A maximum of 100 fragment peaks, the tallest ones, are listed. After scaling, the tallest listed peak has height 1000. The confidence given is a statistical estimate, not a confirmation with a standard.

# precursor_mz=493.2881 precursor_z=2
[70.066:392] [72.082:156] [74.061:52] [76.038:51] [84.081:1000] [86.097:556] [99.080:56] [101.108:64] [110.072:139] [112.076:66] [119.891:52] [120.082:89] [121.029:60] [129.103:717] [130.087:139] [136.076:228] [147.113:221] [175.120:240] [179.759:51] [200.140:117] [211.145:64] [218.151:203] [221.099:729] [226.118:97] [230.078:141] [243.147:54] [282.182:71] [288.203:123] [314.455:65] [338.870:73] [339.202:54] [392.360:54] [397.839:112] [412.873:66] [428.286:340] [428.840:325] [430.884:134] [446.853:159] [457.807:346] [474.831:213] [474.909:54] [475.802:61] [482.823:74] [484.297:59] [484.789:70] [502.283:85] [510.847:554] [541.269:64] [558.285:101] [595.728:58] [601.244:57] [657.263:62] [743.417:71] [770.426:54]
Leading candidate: KNLSDPLAK 98%
Monoisotopic mass: 984.5604 Da | Mass error: +1.3 ppm | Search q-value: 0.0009 | Protein: Uncharacterized membrane protein YGR026W (YGR026W, P53217) | Position in protein: 16-24 | Taxon: Saccharomyces cerevisiae | Observed mass: 984.562 Da | Residues whose order the peaks leave open: K1-N2, L3-D5, P6-L7
Fragment assignments: P immonium = 70.066, K-NH3 immonium = 84.081, L/I immonium = 86.097, a1 = 101.108, y1-H2O = 129.103, y1-NH3 = 130.087, y1 = 147.113, y2-H2O = 200.140, y2 = 218.151, b2-NH3 = 226.118, b2 = 243.147, internal PLA = 282.182, b3-NH3 = 339.202, y4 = 428.286, b5-NH3 = 541.269, b5 = 558.285, y7 = 743.417

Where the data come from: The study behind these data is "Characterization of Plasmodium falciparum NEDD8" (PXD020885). Organism of origin: Saccharomyces cerevisiae. Experimental condition: strain: BY4741; material: anti-HA immunoprecipitate of cell lysate; genotype: wild type; treatment: anti-HA immunoprecipitation; medium: YPD; extract: in-gel tryptic digest. Enzyme used for proteolysis: trypsin. Instrument and fragmentation method: Q Exactive HF, HCD.